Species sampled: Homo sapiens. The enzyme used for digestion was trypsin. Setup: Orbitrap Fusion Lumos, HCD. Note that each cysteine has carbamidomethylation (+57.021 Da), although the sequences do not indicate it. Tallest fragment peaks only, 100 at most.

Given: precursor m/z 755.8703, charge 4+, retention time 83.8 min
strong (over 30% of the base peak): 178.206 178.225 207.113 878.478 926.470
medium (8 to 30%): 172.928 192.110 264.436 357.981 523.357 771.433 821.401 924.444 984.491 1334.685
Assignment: AYGEVYAAVMNPINEYK(+114.04)DPENILHR (confidence 60%)
Explained peaks: y7 878.478, y12(2+) 821.401, y14(2+) 926.470, b9 924.444, a2 207.113